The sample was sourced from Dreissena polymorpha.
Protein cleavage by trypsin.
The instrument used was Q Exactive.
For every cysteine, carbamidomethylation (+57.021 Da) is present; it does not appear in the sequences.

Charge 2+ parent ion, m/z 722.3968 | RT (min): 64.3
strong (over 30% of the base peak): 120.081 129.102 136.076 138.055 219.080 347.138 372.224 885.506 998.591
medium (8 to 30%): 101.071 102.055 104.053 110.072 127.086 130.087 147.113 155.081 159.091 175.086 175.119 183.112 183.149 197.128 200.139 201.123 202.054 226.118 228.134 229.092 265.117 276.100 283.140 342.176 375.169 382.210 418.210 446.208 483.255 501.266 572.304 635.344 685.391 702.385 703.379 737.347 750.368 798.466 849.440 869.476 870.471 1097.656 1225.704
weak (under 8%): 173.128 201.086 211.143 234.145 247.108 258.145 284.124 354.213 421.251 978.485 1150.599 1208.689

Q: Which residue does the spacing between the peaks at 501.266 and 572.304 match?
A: They sit 71.038 apart, and that matches alanine (A) (residue mass 71.037).

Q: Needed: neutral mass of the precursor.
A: Take the m/z, subtract 1.00728, multiply what remains by 2, and you get 1442.779 Da.

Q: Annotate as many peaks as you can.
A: y3 = 372.22, y1-H2O = 129.10, y9 = 998.59, b3 = 347.14, y8 = 885.51, b2 = 219.08, y1 = 147.11, y5 = 572.30, y10 = 1097.66, b4 = 446.21, y6 = 685.39, y1-NH3 = 130.09, y4-H2O = 483.26, b3-CH4SO = 283.14, Imm-Q = 101.07, y11 = 1225.70, y4 = 501.27, b2-CH4SO = 155.08, a4 = 418.21, Imm-E = 102.06, y7 = 798.47, Imm-M = 104.05, b4-CH4SO = 382.21, internal-M[+15.9949]QV = 375.17, y3-H2O = 354.21, y11-NH3 = 1208.69, y2-NH3 = 258.15

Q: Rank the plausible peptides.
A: AM[+15.9949]QVLSLLAEPQK [0.99]

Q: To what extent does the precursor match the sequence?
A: theoretical_mz=722.3974; error=-0.9 ppm.

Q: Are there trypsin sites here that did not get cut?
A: None.